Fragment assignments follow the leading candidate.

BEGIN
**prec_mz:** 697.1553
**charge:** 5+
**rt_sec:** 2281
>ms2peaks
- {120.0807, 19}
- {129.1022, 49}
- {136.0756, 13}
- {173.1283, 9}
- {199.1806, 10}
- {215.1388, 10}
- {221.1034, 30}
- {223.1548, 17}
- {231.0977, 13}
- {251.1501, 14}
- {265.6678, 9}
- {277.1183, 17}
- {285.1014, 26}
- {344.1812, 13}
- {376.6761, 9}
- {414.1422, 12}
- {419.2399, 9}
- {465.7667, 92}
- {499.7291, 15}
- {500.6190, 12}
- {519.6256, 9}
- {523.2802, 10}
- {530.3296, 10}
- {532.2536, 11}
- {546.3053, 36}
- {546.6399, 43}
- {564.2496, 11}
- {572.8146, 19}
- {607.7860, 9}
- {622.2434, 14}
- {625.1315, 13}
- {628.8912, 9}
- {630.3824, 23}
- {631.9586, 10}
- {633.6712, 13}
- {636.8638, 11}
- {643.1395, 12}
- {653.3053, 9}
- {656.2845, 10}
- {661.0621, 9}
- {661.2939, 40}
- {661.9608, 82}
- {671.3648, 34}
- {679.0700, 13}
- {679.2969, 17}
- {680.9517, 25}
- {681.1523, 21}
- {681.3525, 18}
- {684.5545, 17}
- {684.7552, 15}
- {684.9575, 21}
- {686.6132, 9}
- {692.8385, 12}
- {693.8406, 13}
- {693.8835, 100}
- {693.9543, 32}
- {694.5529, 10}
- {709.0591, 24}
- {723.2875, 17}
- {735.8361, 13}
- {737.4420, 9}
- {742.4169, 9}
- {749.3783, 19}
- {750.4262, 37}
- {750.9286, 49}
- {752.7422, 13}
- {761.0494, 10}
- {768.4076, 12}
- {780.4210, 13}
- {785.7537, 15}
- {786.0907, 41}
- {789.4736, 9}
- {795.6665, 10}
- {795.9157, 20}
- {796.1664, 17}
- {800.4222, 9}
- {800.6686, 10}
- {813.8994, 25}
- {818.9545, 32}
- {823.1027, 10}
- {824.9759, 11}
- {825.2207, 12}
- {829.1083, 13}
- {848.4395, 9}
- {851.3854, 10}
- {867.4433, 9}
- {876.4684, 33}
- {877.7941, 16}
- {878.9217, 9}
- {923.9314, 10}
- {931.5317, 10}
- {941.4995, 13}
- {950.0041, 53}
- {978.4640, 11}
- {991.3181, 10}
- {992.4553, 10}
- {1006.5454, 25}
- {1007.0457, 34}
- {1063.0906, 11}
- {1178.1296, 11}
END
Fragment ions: 120.0807: imm. F; 221.1034: b2-CH4SO; 223.1548: int. HI-CO; 231.0977: int. ET; 251.1501: int. HI; 277.1183: int. FE; 285.1014: b2; 344.1812: int. TEI; 414.1422: b3; 419.2399: y3; 465.7667: y7++; 499.7291: b8++; 500.6190: y12+++; 523.2802: y8++; 546.3053: y13+++; 546.6399: y13+++ 13C; 564.2496: b9++; 572.8146: y9++; 622.2434: b5; 633.6712: y15+++; 636.8638: y10++; 671.3648: y16+++; 679.2969: b11++; 693.8835: y11++; 709.0591: y17+++; 723.2875: b6; 735.8361: b12++; 750.4262: y12++; 750.9286: y12++ 13C; 785.7537: y19+++; 786.0907: y19+++ 13C; 800.4222: y6-NH3; 818.9545: y13++; 851.3854: b7; 876.4684: y14++; 877.7941: y21+++; 950.0041: y15++; 1006.5454: y16++; 1007.0457: y16++ 13C; 1063.0906: y17++; 1178.1296: y19++
Best match: M(+15.99)HEHATKFETEIIFDHINKVDLQNRPFR
Match confidence: 99%
Calculated mass: 3480.7361 Da | Share of listed intensity explained: 54% | Backbone bonds with an ion: 19 of 27 | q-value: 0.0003 | Protein match: Thioredoxin reductase (trxB, P0A9P5) | Residues: 69-96 | Organism: Escherichia coli | Neutral mass: 3480.740 Da | Order not fixed by the main ion series: M1-H2, H4-A5, T10-E11, L22-R25, P26-R28

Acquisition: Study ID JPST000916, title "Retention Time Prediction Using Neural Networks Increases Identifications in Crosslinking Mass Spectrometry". The sample derives from Escherichia coli. Conditions of this sample: material: Fanconi anaemia monoubiquitin ligase complex; extract: SCX fractionation; fraction: SCX 25 to 28. Digestion: trypsin. The measurements were made on Q Exactive.